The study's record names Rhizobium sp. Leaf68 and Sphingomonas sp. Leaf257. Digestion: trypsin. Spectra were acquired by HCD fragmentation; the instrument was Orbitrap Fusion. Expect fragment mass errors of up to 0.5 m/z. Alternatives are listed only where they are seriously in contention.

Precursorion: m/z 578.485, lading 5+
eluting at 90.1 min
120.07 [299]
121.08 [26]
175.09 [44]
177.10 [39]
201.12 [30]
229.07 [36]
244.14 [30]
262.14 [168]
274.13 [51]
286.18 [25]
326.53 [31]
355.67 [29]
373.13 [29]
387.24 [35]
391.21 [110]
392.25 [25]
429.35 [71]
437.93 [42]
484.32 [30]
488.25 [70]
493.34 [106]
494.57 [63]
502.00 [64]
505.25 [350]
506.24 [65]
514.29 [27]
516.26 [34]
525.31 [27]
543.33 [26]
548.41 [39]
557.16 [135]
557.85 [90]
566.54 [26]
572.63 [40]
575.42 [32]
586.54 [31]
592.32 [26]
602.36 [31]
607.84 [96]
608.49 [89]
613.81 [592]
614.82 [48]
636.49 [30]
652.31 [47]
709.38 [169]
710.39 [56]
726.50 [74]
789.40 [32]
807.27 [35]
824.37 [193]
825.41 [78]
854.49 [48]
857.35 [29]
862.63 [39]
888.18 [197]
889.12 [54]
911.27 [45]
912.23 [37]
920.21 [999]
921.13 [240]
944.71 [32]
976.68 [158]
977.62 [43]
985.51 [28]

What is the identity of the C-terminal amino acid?
Arginine [R].

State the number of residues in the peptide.
24 residues.

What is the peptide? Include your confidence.
M(ox)HRGETEQQIVRLEDILDGFNESR, 99%

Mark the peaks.
* 175.09 = y1 +R
* 262.14 = y2 +S
* 391.21 = y3 +E
* 505.25 = y4 +N
* 652.31 = y5 +F
* 709.38 = y6 +G
* 824.37 = y7 +D
* 857.35 = b7
* 985.51 = b8 +Q
* 493.34 = b8(2+)
* 557.16 = b9(2+) +Q
* 862.63 = b14(2+)
* 920.21 = b15(2+) +D
* 976.68 = b16(2+) +I
* 488.25 = y4-NH3
* 613.81 = b10(2+) or b15(3+)
* 120.07 = imm. F
* 392.25 = y3 M+1
* 506.24 = y4 M+1
* 825.41 = y7 M+1

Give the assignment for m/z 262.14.
mz=262.14; ion=y2; description=the last 2 residues (SR), charge 1+

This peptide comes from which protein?
Ferritin-like domain-containing protein (HKX05_01150, A0A7Y7QXY4, Sphingomonas sanguinis), residues 50 to 73; number of other genes with the same peptide: 1.

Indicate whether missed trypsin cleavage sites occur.
No cut occurred after R3 and R12, so the count is 2.

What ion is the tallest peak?
Peak at m/z 920.21, assigned b15(2+): the first 15 residues (MHRGETEQQIVRLED), charge 2+.